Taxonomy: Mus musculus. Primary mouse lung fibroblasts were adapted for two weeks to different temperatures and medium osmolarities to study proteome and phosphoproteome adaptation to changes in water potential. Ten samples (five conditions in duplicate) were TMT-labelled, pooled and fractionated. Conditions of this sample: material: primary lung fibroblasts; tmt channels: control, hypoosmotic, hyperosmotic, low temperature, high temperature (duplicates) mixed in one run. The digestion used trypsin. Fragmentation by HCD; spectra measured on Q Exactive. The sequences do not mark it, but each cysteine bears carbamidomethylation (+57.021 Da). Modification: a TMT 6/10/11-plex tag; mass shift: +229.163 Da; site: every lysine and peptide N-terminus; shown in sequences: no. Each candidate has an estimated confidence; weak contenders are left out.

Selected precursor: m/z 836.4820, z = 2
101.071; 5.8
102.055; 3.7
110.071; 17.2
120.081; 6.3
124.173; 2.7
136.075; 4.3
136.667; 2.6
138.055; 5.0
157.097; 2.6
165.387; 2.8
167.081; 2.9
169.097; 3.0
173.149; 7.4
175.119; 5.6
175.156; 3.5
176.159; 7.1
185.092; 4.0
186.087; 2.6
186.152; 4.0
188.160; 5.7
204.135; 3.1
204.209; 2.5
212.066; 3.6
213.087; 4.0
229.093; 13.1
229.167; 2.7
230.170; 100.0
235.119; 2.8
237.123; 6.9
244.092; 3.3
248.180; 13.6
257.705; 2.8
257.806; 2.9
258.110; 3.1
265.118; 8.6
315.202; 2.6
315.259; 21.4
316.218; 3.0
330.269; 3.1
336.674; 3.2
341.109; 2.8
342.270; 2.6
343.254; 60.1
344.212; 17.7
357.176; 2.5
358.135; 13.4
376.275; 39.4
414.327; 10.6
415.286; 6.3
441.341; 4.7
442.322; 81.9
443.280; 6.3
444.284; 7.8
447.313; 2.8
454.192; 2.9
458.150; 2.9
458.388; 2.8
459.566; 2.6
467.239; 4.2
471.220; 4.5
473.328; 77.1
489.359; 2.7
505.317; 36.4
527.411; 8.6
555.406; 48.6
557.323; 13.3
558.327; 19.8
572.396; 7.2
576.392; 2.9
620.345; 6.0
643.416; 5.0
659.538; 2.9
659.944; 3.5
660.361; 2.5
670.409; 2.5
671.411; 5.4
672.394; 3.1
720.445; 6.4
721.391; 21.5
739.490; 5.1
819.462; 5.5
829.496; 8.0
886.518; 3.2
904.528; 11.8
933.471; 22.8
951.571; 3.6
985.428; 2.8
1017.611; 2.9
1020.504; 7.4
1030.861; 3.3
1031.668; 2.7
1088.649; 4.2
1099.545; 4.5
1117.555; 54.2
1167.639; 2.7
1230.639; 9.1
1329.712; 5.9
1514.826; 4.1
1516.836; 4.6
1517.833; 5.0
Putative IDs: {"LVLPSPDTDEK": "near certain, 99%"}
Mods: only the fixed ones; Calculated mass: 1670.9496 Da; Error: -0.1 ppm; Matched intensity: 55%; From protein: Stalled ribosome sensor GCN1 (Gcn1, E9PVA8); Position in protein: 1111-1121
Identified fragments: 102.055 is imm(E) | 157.097 is int(PS-CO) | 167.081 is int(PS-H2O) | 185.092 is int(PS) | 213.087 is int(PD) | 230.170 is cleaved tag | 315.259 is a1+ | 343.254 is b1+ | 376.275 is y1+ | 414.327 is a2+ | 442.322 is b2+ | 467.239 is y6++ | 505.317 is y2+ | 527.411 is a3+ | 555.406 is b3+ | 620.345 is y3+ | 721.391 is y4+ | 739.490 is b5+ | 933.471 is y6+ | 951.571 is b7+ | 1020.504 is y7+ | 1099.545 is y8-H2O+ | 1117.555 is y8+ | 1167.639 is b9+ | 1230.639 is y9+ | 1329.712 is y10+